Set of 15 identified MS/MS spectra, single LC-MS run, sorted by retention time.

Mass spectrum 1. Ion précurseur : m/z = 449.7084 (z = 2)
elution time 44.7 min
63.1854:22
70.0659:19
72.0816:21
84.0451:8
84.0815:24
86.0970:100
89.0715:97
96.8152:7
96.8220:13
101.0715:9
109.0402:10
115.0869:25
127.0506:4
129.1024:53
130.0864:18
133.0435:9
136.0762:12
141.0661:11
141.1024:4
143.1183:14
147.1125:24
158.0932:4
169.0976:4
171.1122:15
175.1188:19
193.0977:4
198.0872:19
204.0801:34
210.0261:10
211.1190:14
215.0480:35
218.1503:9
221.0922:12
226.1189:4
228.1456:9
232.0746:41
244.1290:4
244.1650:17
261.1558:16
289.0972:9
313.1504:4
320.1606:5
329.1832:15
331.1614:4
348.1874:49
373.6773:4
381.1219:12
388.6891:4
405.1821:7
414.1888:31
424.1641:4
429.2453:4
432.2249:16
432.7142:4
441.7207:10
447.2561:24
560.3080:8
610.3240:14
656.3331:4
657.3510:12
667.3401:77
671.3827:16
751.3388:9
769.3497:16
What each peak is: {"147.1125": "y1 +K", "261.1558": "y2 +N", "348.1874": "y3 +S", "447.2561": "y4 +V", "610.3240": "y5 +Y", "667.3401": "y6 +G", "414.1888": "y7^2 +C(cam)", "232.0746": "b2 +AC(cam)", "289.0972": "b3 +G", "129.1024": "y1-H2O", "130.0864": "y1-NH3", "244.1290": "y2-NH3", "331.1614": "y3-NH3", "429.2453": "y4-H2O", "405.1821": "y7-H2O^2", "204.0801": "a2", "320.1606": "int GYV", "381.1219": "int C(cam)GY", "72.0816": "immonium V", "84.0815": "immonium K-NH3", "133.0435": "immonium C(cam)", "136.0762": "immonium Y"}
Potential peptides:
- AC(cam)GYVSNK, probability 0.99
Calculated mass: 897.4015 Da
Intensity explained: 43%
Cleavages seen: 7 of 7
Observed mass: 897.402 Da
Order not shown by the fragments: none

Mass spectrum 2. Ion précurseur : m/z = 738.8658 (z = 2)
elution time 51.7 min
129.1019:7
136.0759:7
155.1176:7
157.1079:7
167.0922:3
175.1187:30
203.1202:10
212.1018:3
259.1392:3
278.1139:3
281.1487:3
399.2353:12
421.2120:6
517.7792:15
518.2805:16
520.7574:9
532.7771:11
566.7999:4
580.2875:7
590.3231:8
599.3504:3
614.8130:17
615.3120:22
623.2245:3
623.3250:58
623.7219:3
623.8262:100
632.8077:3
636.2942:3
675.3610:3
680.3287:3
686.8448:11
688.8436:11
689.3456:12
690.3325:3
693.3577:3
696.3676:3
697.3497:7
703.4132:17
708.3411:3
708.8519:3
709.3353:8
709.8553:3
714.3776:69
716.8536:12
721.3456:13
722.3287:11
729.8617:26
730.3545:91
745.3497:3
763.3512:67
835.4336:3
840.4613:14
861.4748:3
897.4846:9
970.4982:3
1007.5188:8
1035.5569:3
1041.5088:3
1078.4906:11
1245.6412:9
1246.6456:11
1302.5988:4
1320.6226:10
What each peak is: {"175.1187": "y1 +R", "763.3512": "y6", "1078.4906": "y9 +TVD", "1320.6226": "y11 +LE", "399.2353": "b3 +RLE", "599.3504": "b5 +TV", "714.3776": "b6 +D", "970.4982": "b8 +QQ", "1302.5988": "b11 +C(cam)AT", "157.1079": "y1-H2O", "259.1392": "y2-NH3", "696.3676": "b6-H2O", "697.3497": "b6-NH3", "729.8617": "p-H2O^2", "730.3545": "p-NH3^2"}
Potential peptides:
- RLETVDQQC(cam)ATR, probability 0.99
Calculated mass: 1475.7151 Da
Intensity explained: 40%
Cleavages seen: 6 of 11
Observed mass: 1475.717 Da
Order not shown by the fragments: L2-E3, T4-V5, C9-T11

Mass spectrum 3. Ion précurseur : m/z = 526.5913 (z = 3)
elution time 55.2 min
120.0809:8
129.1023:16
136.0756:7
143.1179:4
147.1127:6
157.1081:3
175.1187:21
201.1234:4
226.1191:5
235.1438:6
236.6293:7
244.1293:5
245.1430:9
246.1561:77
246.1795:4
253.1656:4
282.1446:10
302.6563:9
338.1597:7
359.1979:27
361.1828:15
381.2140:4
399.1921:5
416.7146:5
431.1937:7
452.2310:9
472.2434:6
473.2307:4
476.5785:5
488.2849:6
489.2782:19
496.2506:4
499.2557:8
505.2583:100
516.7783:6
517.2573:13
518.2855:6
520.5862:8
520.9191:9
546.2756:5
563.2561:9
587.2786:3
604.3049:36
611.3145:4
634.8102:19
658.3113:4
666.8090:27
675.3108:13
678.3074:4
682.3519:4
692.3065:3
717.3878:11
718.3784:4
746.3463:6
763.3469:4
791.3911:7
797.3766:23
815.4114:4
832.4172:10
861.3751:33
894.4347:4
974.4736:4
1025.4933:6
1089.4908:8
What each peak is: {"175.1187": "y1 +R", "246.1561": "y2 +A", "361.1828": "y3 +D", "489.2782": "y4 +K", "245.1430": "y4^2", "604.3049": "y5 +D", "302.6563": "y5^2", "717.3878": "y6 +L", "359.1979": "y6^2", "832.4172": "y7 +D", "416.7146": "y7^2", "452.2310": "y8^2 +A", "546.2756": "b4", "675.3108": "b5 +E", "338.1597": "b5^2", "746.3463": "b6 +A", "861.3751": "b7 +D", "431.1937": "b7^2", "1089.4908": "b9 +LD", "666.8090": "b11^2 +KD", "157.1081": "y1-H2O", "236.6293": "y4-NH3^2", "587.2786": "y5-NH3", "253.1656": "b2-NH3", "611.3145": "b5-CH4SO", "682.3519": "b6-CH4SO", "797.3766": "b7-CH4SO", "1025.4933": "b9-CH4SO", "505.2583": "p-CH4SO^3", "520.5862": "p-H2O^3", "520.9191": "p-NH3^3", "244.1293": "int DK", "472.2434": "int DLDK"}
Potential peptides:
- LREM(ox)EADLDKDAR, probability 0.99
Calculated mass: 1576.7515 Da
Intensity explained: 73%
Cleavages seen: 9 of 12
Observed mass: 1576.752 Da
Order not shown by the fragments: L1-M4

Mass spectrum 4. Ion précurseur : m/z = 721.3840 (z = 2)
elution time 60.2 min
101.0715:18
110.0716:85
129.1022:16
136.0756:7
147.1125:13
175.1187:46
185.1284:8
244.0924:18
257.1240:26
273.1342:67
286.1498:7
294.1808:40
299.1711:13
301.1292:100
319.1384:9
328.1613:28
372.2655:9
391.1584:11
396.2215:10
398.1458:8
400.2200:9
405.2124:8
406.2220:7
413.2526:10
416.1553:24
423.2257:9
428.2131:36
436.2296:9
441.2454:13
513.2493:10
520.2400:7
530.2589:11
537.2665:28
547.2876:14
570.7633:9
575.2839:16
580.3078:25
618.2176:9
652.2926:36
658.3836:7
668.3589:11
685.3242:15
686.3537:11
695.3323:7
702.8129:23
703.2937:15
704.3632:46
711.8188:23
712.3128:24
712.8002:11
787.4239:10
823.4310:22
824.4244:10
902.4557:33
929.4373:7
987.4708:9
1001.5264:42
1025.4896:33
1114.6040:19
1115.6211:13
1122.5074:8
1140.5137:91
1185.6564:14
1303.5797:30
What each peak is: {"147.1125": "y1 +K", "372.2655": "y3 +PK", "658.3836": "y6 +ANT", "787.4239": "y7 +E", "902.4557": "y8 +D", "1001.5264": "y9 +V", "1114.6040": "y10 +L", "1185.6564": "y11 +A", "257.1240": "b3 +AGQ", "328.1613": "b4 +A", "441.2454": "b5 +L", "129.1022": "y1-H2O", "101.0715": "a2", "413.2526": "a5"}
Potential peptides:
- AGQALVDEANTPKK, probability 0.99
Calculated mass: 1440.7573 Da
Intensity explained: 19%
Cleavages seen: 8 of 13
Observed mass: 1440.753 Da
Order not shown by the fragments: A1-Q3, A9-T11, P12-K13

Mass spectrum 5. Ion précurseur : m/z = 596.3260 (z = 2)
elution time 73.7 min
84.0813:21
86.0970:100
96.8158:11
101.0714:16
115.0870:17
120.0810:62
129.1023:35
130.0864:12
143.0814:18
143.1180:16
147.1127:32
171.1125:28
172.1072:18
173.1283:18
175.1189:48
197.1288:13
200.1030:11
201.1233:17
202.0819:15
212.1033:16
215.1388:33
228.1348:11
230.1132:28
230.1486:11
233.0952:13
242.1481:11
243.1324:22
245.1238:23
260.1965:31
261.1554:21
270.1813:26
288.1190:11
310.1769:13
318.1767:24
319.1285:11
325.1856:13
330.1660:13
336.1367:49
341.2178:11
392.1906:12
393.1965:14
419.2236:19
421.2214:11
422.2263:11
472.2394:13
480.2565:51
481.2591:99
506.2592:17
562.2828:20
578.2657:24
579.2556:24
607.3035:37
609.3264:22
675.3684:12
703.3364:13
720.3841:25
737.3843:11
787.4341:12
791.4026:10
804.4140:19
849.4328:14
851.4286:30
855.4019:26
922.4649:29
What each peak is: {"147.1127": "y1 +K", "260.1965": "y2 +L", "609.3264": "y5 +TTM(ox)", "737.3843": "y6 +Q", "851.4286": "y7 +N", "922.4649": "y8 +A", "171.1125": "b2 +LG", "270.1813": "b3 +V", "341.2178": "b4 +A", "129.1023": "y1-H2O", "130.0864": "y1-NH3", "787.4341": "y7-CH4SO", "143.1180": "a2", "228.1348": "int GVA", "84.0813": "immonium K-NH3", "86.0970": "immonium L/I", "101.0714": "immonium Q"}
Potential peptides:
- LGVANQTTM(ox)LK, probability 0.99
Calculated mass: 1190.6329 Da
Intensity explained: 30%
Cleavages seen: 7 of 10
Observed mass: 1190.637 Da
Order not shown by the fragments: L1-G2, T7-M9

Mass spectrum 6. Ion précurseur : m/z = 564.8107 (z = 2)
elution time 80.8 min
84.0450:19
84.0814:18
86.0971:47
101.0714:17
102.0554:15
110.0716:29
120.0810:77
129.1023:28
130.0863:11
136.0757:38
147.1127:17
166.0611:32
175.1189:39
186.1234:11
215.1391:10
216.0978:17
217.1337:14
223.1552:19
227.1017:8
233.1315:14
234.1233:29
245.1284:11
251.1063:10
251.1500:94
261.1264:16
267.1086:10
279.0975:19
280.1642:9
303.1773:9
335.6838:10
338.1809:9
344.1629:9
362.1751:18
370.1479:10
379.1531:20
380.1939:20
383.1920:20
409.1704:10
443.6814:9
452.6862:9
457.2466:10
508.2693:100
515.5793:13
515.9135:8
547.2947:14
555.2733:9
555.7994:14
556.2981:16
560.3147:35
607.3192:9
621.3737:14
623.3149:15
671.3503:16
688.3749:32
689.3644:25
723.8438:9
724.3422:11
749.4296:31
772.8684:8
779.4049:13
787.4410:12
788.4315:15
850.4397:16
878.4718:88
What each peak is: {"175.1189": "y1 +R", "338.1809": "y2 +Y", "621.3737": "y5 +GLI", "749.4296": "y6 +Q", "878.4718": "y7 +E", "508.2693": "y8^2 +H", "251.1500": "b2 +LH", "380.1939": "b3 +E", "223.1552": "a2", "556.2981": "p-NH3^2", "267.1086": "int HE", "84.0450": "immonium E-H2O", "86.0971": "immonium L/I", "101.0714": "immonium Q", "102.0554": "immonium E", "110.0716": "immonium H", "136.0757": "immonium Y"}
Potential peptides:
- LHEQGLIYR, probability 0.99
Calculated mass: 1127.6087 Da
Intensity explained: 44%
Cleavages seen: 6 of 8
Observed mass: 1127.607 Da
Order not shown by the fragments: G5-I7

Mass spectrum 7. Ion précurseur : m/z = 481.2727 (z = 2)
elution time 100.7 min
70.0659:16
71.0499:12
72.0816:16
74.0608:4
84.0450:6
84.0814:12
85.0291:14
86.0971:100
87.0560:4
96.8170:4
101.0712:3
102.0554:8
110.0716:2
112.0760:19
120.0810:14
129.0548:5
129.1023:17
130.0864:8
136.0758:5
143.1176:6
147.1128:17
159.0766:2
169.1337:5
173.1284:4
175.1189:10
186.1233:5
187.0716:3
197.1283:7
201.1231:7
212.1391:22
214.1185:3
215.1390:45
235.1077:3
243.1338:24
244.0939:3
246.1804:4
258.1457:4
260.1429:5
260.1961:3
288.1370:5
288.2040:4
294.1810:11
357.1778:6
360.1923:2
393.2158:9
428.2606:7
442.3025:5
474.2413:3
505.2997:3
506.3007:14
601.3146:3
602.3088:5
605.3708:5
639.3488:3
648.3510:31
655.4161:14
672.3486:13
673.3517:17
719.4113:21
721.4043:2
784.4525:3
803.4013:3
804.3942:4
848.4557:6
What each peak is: {"147.1128": "y1 +K", "246.1804": "y2 +V", "393.2158": "y3 +M(ox)", "506.3007": "y4 +L", "605.3708": "y5 +V", "719.4113": "y6 +N", "848.4557": "y7 +E", "243.1338": "b2 +LE", "357.1778": "b3 +N", "129.1023": "y1-H2O", "130.0864": "y1-NH3", "442.3025": "y4-CH4SO", "655.4161": "y6-CH4SO", "784.4525": "y7-CH4SO", "215.1390": "a2", "186.1233": "int NV-CO", "214.1185": "int NV", "244.0939": "int EN", "360.1923": "int VLM(ox)", "474.2413": "int NVLM(ox)", "72.0816": "immonium V", "84.0450": "immonium E-H2O", "84.0814": "immonium K-NH3", "86.0971": "immonium L/I", "87.0560": "immonium N", "102.0554": "immonium E"}
Potential peptides:
- LENVLM(ox)VK, probability 0.99
Calculated mass: 960.5314 Da
Intensity explained: 55%
Cleavages seen: 7 of 7
Observed mass: 960.531 Da
Order not shown by the fragments: none

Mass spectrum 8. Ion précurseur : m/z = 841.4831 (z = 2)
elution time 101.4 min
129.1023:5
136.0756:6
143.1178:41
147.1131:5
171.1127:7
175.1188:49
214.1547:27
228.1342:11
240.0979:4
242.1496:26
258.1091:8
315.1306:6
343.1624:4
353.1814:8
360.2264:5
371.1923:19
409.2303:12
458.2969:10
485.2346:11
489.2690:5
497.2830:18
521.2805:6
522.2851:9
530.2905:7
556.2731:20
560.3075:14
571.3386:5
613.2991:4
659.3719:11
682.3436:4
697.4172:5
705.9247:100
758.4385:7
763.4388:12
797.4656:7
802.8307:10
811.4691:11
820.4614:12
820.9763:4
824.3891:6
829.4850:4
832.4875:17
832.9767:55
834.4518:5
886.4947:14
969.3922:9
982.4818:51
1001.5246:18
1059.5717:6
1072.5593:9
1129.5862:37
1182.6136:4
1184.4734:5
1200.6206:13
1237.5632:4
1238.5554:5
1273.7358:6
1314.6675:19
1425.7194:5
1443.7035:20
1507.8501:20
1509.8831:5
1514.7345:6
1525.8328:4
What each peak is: {"175.1188": "y1 +R", "409.2303": "y3 +PH", "571.3386": "y10^2", "705.9247": "y13^2 +GLV", "763.4388": "y14^2 +D", "1273.7358": "b13", "1507.8501": "b15 +PH", "697.4172": "y13-NH3^2", "129.1023": "a2", "832.9767": "p-NH3^2", "242.1496": "int VAA", "343.1624": "int GDGL"}
Potential peptides:
- VGDGLVAAHIIARPHR, probability 0.90
Calculated mass: 1680.9536 Da
Intensity explained: 34%
Cleavages seen: 5 of 15
Observed mass: 1680.952 Da
Order not shown by the fragments: V1-G2, G4-V6, A7-R13, P14-H15

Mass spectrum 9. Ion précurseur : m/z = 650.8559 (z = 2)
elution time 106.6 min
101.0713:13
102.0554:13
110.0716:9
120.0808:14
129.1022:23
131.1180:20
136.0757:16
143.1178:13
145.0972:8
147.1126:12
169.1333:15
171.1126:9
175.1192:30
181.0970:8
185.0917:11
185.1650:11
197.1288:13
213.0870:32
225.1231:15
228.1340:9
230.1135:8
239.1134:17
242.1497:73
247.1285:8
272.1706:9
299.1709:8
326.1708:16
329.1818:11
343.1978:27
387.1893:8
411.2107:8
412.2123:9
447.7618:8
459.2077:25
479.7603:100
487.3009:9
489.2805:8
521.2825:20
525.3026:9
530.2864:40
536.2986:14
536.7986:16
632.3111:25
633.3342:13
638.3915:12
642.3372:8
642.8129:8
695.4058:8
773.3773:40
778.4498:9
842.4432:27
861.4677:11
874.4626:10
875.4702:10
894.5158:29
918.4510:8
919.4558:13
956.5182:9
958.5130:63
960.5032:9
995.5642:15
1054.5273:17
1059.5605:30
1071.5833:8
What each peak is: {"175.1192": "y1 +R", "487.3009": "y4 +LAQ", "861.4677": "y8", "958.5130": "y9 +P", "479.7603": "y9^2", "1059.5605": "y10 +T", "530.2864": "y10^2", "242.1497": "b2 +LQ", "343.1978": "b3 +T", "894.5158": "y9-CH4SO", "447.7618": "y9-CH4SO^2", "995.5642": "y10-CH4SO", "521.2825": "y10-H2O^2", "225.1231": "b2-NH3", "326.1708": "b3-NH3", "642.3372": "p-NH3^2", "101.0713": "immonium Q"}
Potential peptides:
- LQTPGAM(ox)VLAQR, probability 0.90
Calculated mass: 1299.6969 Da
Intensity explained: 45%
Cleavages seen: 5 of 11
Observed mass: 1299.697 Da
Order not shown by the fragments: L1-Q2, G5-V8, L9-Q11
Likely interfering peptide: KAEPVLGM(ox)PDLD, charge 2, m/z 650.83; its peaks: y2 247.1285, b3 329.1818, y4 459.2077, b5 525.3026, b6 638.3915, b7 695.4058, b8 842.4432, b10 1054.5273

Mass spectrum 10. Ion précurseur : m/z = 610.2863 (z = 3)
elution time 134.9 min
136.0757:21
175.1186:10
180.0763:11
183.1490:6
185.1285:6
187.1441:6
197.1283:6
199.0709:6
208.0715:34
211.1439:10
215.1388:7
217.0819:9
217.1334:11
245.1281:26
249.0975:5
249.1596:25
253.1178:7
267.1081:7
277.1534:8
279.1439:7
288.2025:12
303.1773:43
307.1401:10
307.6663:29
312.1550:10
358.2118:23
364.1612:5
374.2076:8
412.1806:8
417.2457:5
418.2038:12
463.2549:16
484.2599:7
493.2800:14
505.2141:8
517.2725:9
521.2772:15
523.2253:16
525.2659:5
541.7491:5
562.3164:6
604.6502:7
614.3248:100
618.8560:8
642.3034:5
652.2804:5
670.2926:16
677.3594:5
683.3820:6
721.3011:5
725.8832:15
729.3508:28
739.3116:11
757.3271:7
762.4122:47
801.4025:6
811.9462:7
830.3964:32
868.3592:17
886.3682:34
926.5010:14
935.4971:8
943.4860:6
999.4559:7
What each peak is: {"175.1186": "y1 +R", "303.1773": "y2 +Q", "418.2038": "y3 +D", "517.2725": "y4 +V", "614.3248": "y5 +P", "307.6663": "y5^2", "729.3508": "y6 +D", "830.3964": "y7 +T", "943.4860": "y8 +L", "267.1081": "b2 +EH", "523.2253": "b5 +ANA", "670.2926": "b6 +F", "757.3271": "b7 +S", "886.3682": "b8 +E", "999.4559": "b9 +L", "249.0975": "b2-H2O", "505.2141": "b5-H2O", "652.2804": "b6-H2O", "739.3116": "b7-H2O", "868.3592": "b8-H2O", "541.7491": "b10-H2O^2", "642.3034": "a6", "187.1441": "int LT-CO", "197.1283": "int PV", "199.0709": "int SE-H2O", "215.1388": "int LT", "217.0819": "int SE", "312.1550": "int DPV"}
Potential peptides:
- EHANAFSELTDPVDQR, probability 0.99
Calculated mass: 1827.8388 Da
Intensity explained: 51%
Cleavages seen: 12 of 15
Observed mass: 1827.837 Da
Order not shown by the fragments: E1-H2, A3-A5

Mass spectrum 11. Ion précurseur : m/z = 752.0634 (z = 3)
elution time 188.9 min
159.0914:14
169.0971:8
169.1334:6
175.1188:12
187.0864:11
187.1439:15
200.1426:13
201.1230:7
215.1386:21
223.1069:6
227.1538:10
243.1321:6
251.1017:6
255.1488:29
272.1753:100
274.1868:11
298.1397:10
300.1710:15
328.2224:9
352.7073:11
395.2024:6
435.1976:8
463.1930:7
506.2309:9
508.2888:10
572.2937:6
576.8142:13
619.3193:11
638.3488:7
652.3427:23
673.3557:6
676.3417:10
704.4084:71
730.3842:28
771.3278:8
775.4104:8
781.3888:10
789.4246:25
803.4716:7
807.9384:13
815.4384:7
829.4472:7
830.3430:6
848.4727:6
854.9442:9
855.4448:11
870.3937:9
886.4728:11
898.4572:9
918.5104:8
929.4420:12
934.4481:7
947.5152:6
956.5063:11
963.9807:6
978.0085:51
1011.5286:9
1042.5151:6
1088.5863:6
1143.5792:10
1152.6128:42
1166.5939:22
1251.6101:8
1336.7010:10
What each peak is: {"175.1188": "y1 +R", "274.1868": "y2 +V", "1152.6128": "y11", "576.8142": "y11^2", "854.9442": "y17^2", "898.4572": "y18^2 +S", "963.9807": "y19^2 +M", "215.1386": "b2 +TL", "328.2224": "b3 +L", "187.1439": "a2", "855.4448": "y17^2 M+1"}
Potential peptides:
- TLLMSPAM(ox)VAAAAVHGQVTDVR, probability 0.90
Calculated mass: 2253.1610 Da
Intensity explained: 18%
Cleavages seen: 7 of 21
Observed mass: 2253.168 Da
Order not shown by the fragments: T1-L2, P6-A11, A12-D20

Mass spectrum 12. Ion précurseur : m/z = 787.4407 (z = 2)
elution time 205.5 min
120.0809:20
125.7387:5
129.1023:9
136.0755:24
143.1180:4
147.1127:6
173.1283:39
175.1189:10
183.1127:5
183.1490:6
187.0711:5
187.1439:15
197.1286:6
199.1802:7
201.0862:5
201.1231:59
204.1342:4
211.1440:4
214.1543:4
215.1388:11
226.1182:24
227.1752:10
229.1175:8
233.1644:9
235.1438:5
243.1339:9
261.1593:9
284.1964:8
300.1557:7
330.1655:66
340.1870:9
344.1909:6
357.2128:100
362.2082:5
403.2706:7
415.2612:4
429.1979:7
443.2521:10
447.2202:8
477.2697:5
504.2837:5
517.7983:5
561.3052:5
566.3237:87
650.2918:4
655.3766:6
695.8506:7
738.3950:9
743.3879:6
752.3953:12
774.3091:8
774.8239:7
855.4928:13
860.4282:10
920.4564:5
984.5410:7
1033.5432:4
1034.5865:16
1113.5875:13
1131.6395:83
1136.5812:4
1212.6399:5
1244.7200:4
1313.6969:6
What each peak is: {"147.1127": "y1 +K", "477.2697": "y5", "1034.5865": "y10", "517.7983": "y10^2", "1131.6395": "y11 +P", "566.3237": "y11^2", "1244.7200": "y12 +L", "201.1231": "b2 +SL", "330.1655": "b3 +E", "443.2521": "b4 +L", "129.1023": "y1-H2O", "183.1127": "b2-H2O", "173.1283": "a2", "183.1490": "int LP-CO", "187.1439": "int TL-CO", "197.1286": "int TL-H2O", "211.1440": "int LP", "215.1388": "int TL", "243.1339": "int LE", "340.1870": "int ELP", "655.3766": "int PPFTLV", "120.0809": "immonium F"}
Potential peptides:
- SLELPPFTLVGATTK, probability 0.90
Calculated mass: 1572.8763 Da
Intensity explained: 54%
Cleavages seen: 6 of 14
Observed mass: 1572.867 Da
Order not shown by the fragments: S1-L2, P6-V10, G11-T14
Likely interfering peptide: FLTVEEPLEEVLR, charge 2, m/z 787.43; its peaks: y1 175.1189, b2 261.1593, b3 362.2082, y7 855.4928, y8 984.5410, y10 1212.6399, y11 1313.6969

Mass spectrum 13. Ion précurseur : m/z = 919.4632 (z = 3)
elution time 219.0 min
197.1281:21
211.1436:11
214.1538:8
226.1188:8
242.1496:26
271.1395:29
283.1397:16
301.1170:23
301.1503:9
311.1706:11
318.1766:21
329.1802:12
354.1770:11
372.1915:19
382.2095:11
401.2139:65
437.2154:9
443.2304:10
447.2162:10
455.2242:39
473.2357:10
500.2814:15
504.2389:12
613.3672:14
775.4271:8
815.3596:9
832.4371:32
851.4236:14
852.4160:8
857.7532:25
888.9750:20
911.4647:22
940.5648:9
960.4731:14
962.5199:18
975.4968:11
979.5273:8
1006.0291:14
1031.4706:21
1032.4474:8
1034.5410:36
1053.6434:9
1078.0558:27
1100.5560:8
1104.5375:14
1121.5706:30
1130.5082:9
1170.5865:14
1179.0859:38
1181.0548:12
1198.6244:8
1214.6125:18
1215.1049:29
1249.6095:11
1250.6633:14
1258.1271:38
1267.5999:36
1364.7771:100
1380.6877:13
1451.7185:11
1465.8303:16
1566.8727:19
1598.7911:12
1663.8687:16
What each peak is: {"318.1766": "y3 +GNK", "504.2389": "y5 +AD", "851.4236": "y8 +SFI", "979.5273": "y9 +K", "1250.6633": "y12 +ASL", "775.4271": "y15^2 +GEL", "1663.8687": "y17 +GG", "832.4371": "y17^2", "888.9750": "y18^2 +I", "962.5199": "y19^2 +F", "1006.0291": "y20^2 +S", "1034.5410": "y21^2 +G", "1078.0558": "y22^2 +S", "1121.5706": "y23^2 +S", "1179.0859": "y24^2 +D", "1214.6125": "y25^2 +A", "1258.1271": "y26^2 +S", "242.1496": "b3 +AAV", "329.1802": "b4 +S", "301.1503": "y3-NH3", "1170.5865": "y24-NH3^2", "1249.6095": "y26-NH3^2", "311.1706": "b4-H2O", "382.2095": "b5-H2O", "815.3596": "b10-H2O", "214.1538": "a3", "301.1170": "int GGGE", "1215.1049": "y25^2 M+1"}
Potential peptides:
- AAVSADSSGSFIGGGELASLKSFIADGNK, probability 0.99
Calculated mass: 2755.3665 Da
Intensity explained: 44%
Cleavages seen: 16 of 28
Observed mass: 2755.368 Da
Order not shown by the fragments: A1-V3, G15-L17, A18-L20, S22-I24, A25-D26, G27-K29

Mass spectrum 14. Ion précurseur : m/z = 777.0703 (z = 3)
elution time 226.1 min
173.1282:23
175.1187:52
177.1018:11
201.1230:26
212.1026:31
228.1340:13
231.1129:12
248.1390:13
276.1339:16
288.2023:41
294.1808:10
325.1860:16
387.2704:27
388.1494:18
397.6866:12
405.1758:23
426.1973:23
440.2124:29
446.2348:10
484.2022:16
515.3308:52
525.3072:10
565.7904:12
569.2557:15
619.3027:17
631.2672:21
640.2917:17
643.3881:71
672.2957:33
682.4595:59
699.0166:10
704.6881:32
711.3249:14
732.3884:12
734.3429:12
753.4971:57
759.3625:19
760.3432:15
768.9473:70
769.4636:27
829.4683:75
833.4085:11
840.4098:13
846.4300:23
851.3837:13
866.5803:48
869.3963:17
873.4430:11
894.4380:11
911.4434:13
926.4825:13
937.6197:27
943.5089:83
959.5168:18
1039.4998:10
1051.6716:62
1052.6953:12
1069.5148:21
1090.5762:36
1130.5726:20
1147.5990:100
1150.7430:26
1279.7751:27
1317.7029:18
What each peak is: {"175.1187": "y1 +R", "288.2023": "y2 +L", "387.2704": "y3 +V", "515.3308": "y4 +Q", "643.3881": "y5 +Q", "829.4683": "y6 +W", "943.5089": "y7 +N", "1090.5762": "y8 +F", "1147.5990": "y9 +G", "1317.7029": "y11 +GL", "201.1230": "b2 +IS", "525.3072": "b5 +PNL", "840.4098": "b8 +DEA", "911.4434": "b9 +A", "1069.5148": "b11 +TG", "926.4825": "y7-NH3", "1130.5726": "y9-NH3", "565.7904": "y9-NH3^2", "173.1282": "a2", "212.1026": "int PN", "228.1340": "int NL", "325.1860": "int PNL", "440.2124": "int PNLD", "569.2557": "int PNLDE", "640.2917": "int PNLDEA"}
Potential peptides:
- ISPNLDEAATGLGFNWQQVLR, probability 0.99
Calculated mass: 2328.1862 Da
Intensity explained: 49%
Cleavages seen: 15 of 20
Observed mass: 2328.189 Da
Order not shown by the fragments: I1-S2, P3-L5, D6-A8

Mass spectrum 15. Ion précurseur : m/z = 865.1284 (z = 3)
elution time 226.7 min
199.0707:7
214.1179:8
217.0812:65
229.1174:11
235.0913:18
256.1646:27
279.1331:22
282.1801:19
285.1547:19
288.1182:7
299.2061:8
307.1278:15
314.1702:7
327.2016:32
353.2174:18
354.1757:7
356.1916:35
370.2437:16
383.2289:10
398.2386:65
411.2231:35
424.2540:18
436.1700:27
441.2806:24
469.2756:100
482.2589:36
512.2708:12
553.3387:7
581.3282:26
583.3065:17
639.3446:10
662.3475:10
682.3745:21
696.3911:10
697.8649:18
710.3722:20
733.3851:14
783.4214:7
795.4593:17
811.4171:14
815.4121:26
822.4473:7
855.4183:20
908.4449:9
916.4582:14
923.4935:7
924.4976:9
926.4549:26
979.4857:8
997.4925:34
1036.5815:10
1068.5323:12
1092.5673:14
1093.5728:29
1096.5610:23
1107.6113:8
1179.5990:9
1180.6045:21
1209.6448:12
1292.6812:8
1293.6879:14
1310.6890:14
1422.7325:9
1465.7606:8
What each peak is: {"235.0913": "y2 +ES", "815.4121": "y8", "916.4582": "y9 +T", "256.1646": "b3 +AAL", "327.2016": "b4 +A", "398.2386": "b5 +A", "469.2756": "b6 +A", "822.4473": "b10", "923.4935": "b11 +T", "1036.5815": "b12 +L", "1107.6113": "b13 +A", "1465.7606": "b17", "217.0812": "y2-H2O", "299.2061": "a4", "370.2437": "a5", "441.2806": "a6", "214.1179": "int AAA", "282.1801": "int PAL", "288.1182": "int ATD", "314.1702": "int ALE", "354.1757": "int PAGQ", "383.2289": "int LTPA", "411.2231": "int PALE", "482.2589": "int PALEA", "581.3282": "int PALEAV"}
Potential peptides:
- AALAAAPAGQTLATDAAVLTPALEAVES, probability 0.90
Calculated mass: 2592.3647 Da
Intensity explained: 49%
Cleavages seen: 12 of 27
Observed mass: 2592.363 Da
Order not shown by the fragments: A1-L3, P7-Q10, T14-A17, V18-L19, P21-V26, E27-S28

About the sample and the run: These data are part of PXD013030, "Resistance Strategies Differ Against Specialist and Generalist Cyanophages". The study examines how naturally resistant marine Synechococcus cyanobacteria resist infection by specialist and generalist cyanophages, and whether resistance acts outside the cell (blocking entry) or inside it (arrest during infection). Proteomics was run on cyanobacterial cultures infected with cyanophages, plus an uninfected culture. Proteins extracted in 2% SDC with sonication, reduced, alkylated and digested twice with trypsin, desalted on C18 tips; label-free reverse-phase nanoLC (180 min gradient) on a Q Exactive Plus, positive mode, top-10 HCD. Proteolysis: trypsin. MS2 fragmentation method: HCD.